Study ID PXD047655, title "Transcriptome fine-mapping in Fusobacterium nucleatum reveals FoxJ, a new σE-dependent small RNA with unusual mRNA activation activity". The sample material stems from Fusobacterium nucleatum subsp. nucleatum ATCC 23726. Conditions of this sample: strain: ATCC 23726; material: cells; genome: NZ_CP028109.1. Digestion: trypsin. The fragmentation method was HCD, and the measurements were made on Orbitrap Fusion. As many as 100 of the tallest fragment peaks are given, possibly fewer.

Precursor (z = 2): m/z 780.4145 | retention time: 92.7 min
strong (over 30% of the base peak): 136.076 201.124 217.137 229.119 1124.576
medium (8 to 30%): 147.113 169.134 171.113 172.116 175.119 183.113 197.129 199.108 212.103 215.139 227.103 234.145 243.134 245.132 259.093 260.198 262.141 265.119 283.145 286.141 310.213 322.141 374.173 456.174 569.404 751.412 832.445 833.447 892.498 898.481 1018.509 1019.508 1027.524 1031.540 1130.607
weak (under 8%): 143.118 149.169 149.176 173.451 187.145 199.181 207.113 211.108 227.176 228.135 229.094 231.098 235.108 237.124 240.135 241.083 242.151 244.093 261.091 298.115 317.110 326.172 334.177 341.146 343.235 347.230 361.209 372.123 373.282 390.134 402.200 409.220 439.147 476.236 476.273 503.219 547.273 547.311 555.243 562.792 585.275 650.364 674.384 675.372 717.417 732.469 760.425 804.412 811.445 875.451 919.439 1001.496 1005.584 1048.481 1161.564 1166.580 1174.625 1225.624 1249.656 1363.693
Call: VPNEDIC[Carbamidomethyl]YPVLLK, probability 99%
Mods: carbamidomethylation on C7
Formula: C71H114N16O21S
Theoretical neutral mass: 1558.8065 Da
Explained intensity: 19%
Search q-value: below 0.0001
Protein: Disulfide isomerase (HMPREF0397_0026, D5R9Z1)
Order not fixed by the main ion series: V1-P2, E4-D5, P9-V10
Matched peaks: 136.076 (imm(Y)), 147.113 (y1+), 569.404 (y5+), 197.129 (b2+), 169.134 (a2+), 892.498 (y7+), 260.198 (y2+), 373.282 (y3+), 732.469 (y6+), 1363.693 (y11+), 555.243 (b5+), 1005.584 (y8+), 1249.656 (y10+)
Likely interfering peptide: MIEEMINNSLLEDEKADVDK, charge 3, m/z 779.38; its peaks: 245.132 (b2+), 262.141 (y2+), 361.209 (y3+), 374.173 (b3+), 476.236 (y4+), 503.219 (b4+), 547.273 (y5+), 675.372 (y6+), 804.412 (y7+), 919.439 (y8+), 1048.481 (y9+), 1161.564 (y10+)